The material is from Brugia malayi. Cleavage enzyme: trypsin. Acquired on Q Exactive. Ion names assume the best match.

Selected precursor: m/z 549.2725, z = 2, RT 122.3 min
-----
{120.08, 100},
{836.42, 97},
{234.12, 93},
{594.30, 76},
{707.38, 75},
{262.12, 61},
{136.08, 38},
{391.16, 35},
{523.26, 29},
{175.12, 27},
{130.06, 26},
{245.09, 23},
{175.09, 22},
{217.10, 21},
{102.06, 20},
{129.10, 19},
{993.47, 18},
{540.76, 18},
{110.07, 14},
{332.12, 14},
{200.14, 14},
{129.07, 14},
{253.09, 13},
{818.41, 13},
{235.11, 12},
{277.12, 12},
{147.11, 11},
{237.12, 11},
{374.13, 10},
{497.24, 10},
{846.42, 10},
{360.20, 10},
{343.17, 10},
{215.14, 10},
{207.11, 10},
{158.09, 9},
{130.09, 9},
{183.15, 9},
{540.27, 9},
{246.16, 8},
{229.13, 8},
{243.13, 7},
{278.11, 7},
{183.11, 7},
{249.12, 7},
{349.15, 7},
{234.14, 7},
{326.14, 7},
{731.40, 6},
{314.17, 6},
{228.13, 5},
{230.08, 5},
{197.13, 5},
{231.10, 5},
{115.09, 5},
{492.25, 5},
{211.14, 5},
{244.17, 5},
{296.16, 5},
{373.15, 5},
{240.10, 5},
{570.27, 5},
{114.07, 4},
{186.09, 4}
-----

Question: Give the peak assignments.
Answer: 102.06: immonium E, 120.08: immonium F, 136.08: immonium Y, 158.09: y1-NH3, 175.12: y1, 186.09: int NA, 207.11: int AY-CO, 215.14: int EI-CO, 229.13: y2-NH3, 234.12: a2, 235.11: int AY, 243.13: int EI, 245.09: b2-NH3, 246.16: y2, 249.12: int FE-CO, 262.12: b2, 277.12: int FE, 278.11: int YN, 296.16: int EIA-H2O, 314.17: int EIA, 343.17: y3-NH3, 349.15: int AYN, 360.20: y3, 373.15: b3-H2O, 374.13: b3-NH3, 391.16: b3, 492.25: y8²⁺, 523.26: y4, 540.76: precursor-NH3²⁺, 594.30: y5, 707.38: y6, 818.41: y7-H2O, 836.42: y7

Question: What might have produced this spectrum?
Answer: NFEIAYNAR, confident, 99%

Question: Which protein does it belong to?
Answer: Dihydrolipoamide acetyltransferase component of pyruvate dehydrogenase complex (bma-dbt-1, A0A158Q1K0), residues 251 to 259; the same sequence is also encoded elsewhere (other genes: 1).

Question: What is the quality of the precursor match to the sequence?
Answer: With a calculated m/z of 549.2724, the error comes to +0.3 ppm.